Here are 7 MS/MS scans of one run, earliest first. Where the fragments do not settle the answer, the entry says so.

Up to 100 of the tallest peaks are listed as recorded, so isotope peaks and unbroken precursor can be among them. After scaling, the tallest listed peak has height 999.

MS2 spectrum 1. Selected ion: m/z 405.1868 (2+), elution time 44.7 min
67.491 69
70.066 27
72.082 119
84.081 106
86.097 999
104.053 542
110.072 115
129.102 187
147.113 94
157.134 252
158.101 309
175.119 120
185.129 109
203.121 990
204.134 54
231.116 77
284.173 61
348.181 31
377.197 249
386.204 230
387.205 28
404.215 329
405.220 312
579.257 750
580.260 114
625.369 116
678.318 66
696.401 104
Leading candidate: MVSDAMR
Estimated confidence: 0.75
Also possible: none close
Observed mass: 808.359 Da
Explained peaks: 72.082 -> Imm-V, 104.053 -> Imm-M, 175.119 -> y1, 203.121 -> a2, 231.116 -> b2, 377.197 -> y3, 579.257 -> y5, 580.260 -> y5 M+1

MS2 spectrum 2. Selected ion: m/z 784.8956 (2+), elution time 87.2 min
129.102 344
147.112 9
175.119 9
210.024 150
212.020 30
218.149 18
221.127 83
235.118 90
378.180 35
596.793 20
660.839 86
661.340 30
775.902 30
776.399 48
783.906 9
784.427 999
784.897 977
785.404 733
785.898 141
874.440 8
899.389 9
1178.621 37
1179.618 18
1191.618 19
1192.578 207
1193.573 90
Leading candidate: TFKPERDGLFC[+57.0215]AK
Estimated confidence: 0.95
Also possible: none close
Calculated mass: 1567.7817 Da
Protein match: DNA-directed RNA polymerase subunit beta' (rpoC, Q88QP1)
Observed mass: 1567.777 Da
Explained peaks: 129.102 -> y1-H2O, 147.112 -> y1, 218.149 -> y2, 221.127 -> a2, 378.180 -> y3, 596.793 -> y10 2+, 660.839 -> y11 2+, 661.340 -> y11 2+ M+1, 784.897 -> precursor 2+, 785.404 -> precursor 2+ M+1, 874.440 -> b7, 1191.618 -> b10, 1192.578 -> y10, 1193.573 -> y10 M+1

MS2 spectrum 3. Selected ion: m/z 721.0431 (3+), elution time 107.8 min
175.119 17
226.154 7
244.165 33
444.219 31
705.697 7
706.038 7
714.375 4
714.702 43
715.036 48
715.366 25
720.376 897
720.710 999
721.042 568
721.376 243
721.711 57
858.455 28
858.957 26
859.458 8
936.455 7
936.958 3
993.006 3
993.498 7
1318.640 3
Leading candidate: unknown
Observed mass: 2160.107 Da

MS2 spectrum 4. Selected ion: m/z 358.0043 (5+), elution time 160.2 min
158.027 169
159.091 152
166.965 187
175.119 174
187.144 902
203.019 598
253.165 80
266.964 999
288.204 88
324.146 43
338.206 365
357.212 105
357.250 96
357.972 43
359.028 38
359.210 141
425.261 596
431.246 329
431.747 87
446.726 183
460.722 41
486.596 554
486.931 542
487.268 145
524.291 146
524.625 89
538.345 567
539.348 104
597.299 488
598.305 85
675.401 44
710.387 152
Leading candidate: LTLLRPDDWHIHLR via the M+1 peak
Estimated confidence: 0.70
Also possible: LRLQRGDSANHLHLR [0.20]
More than one peptide fits the precursor and some of the fragments.
Observed mass: 1784.985 Da (M+1 peak)
Explained peaks, assuming the first: 159.091 -> Imm-W, 175.119 -> y1, 187.144 -> a2, 288.204 -> y2, 324.146 -> internal-WH, 338.206 -> y5 2+, 425.261 -> y3, 431.246 -> y6 2+, 431.747 -> y6 2+ M+1, 486.596 -> y11 3+, 486.931 -> y11 3+ M+1, 487.268 -> y11 3+ M+2, 524.291 -> y12 3+, 524.625 -> y12 3+ M+1, 538.345 -> y4, 539.348 -> y4 M+1, 675.401 -> y5

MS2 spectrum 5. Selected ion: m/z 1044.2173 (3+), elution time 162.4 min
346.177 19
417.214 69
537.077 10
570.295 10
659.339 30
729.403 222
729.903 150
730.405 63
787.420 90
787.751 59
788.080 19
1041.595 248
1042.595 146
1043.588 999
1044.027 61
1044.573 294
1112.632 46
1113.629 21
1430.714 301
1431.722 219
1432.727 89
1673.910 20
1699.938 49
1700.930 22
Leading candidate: unidentified
Observed mass: 3129.630 Da

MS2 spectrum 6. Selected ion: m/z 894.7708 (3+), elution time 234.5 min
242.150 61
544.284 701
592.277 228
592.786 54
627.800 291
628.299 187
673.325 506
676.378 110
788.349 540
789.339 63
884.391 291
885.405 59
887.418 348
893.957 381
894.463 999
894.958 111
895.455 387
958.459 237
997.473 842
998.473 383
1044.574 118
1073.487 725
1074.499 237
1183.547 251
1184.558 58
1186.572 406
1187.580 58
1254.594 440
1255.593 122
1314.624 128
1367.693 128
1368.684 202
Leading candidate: HGLDNFEALWALQLDAVDEPNTGR via the M+1 peak
Estimated confidence: 0.65
Also possible: HGLNDFEALWALQLDAVDEPNTGR via the M+1 peak [0.25]
More than one peptide fits the precursor and some of the fragments.
Observed mass: 2681.291 Da (M+1 peak)
Explained peaks, assuming the first: 242.150 -> internal-LQ, 544.284 -> y5, 592.277 -> b10 2+, 627.800 -> b11 2+, 628.299 -> b11 2+ M+1, 673.325 -> y6, 788.349 -> y7, 884.391 -> b8, 887.418 -> y8, 958.459 -> y9, 997.473 -> b9, 998.473 -> b9 M+1, 1073.487 -> y10, 1074.499 -> y10 M+1, 1183.547 -> b10, 1184.558 -> b10 M+1, 1186.572 -> y11, 1187.580 -> y11 M+1, 1254.594 -> b11, 1255.593 -> b11 M+1, 1314.624 -> y12

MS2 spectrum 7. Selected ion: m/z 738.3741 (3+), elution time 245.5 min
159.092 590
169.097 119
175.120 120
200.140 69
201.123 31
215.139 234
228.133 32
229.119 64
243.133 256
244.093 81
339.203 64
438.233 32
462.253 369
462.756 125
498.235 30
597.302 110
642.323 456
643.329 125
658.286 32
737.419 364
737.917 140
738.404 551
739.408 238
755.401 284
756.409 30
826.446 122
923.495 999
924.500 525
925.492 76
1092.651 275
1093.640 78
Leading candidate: no confident match
Observed mass: 2212.100 Da

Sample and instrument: Biological source: Pseudomonas putida KT2440. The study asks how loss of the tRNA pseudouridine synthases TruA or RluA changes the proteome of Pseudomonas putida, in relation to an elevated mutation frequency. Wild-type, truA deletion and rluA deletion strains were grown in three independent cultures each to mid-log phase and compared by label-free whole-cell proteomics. The sample: strain: PaW85 (KT2440 isogenic); material: whole cells; genotype: wild type; medium: M9 glucose + casamino acids; time: mid-log phase. The digest was prepared with trypsin. MS used: LTQ Orbitrap XL.